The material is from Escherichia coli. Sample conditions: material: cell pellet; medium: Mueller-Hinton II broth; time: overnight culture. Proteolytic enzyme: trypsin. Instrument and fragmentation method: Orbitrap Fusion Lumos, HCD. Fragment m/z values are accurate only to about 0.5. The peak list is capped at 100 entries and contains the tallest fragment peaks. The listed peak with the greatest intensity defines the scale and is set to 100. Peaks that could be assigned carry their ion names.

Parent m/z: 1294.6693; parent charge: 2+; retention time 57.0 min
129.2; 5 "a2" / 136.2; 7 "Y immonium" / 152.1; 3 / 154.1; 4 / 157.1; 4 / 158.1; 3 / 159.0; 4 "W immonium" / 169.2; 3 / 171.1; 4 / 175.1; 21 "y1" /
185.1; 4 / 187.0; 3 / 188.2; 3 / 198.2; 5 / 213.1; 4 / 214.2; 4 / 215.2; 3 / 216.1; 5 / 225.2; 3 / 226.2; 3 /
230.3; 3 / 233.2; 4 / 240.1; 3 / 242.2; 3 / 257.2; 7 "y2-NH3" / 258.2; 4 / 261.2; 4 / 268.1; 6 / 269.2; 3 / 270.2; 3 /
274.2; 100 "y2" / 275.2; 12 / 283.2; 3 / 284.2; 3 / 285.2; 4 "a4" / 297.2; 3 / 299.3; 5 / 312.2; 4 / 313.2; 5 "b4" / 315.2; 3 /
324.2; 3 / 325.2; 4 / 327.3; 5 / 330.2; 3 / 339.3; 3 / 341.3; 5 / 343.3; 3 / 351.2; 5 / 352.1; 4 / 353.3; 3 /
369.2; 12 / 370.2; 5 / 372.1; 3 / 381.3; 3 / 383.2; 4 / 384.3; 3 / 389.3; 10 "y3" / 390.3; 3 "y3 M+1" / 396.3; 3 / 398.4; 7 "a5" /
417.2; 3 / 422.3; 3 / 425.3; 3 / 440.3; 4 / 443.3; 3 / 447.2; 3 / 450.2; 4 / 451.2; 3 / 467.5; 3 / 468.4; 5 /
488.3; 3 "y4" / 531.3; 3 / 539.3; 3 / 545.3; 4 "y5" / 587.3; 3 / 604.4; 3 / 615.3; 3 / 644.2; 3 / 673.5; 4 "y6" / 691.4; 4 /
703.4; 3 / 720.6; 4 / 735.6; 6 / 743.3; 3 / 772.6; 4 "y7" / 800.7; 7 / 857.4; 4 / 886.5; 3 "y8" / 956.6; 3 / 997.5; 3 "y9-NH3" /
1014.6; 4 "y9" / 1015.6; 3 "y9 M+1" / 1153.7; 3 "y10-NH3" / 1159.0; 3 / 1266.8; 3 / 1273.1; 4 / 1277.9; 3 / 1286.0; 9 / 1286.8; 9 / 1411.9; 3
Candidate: VGVGLGTNYEEWLRQNVQGVDVR - secure, 98%
Elemental formula: C113H178N34O36
Calculated mass: 2587.3143 Da
Precursor error: +3.8 ppm
Matched intensity: 40%
Backbone bonds with an ion: 10 of 22
Source protein: L-cystine-binding protein TcyJ (tcyJ, P0AEM9)
Residues: 152-174
Neutral mass: 2587.324 Da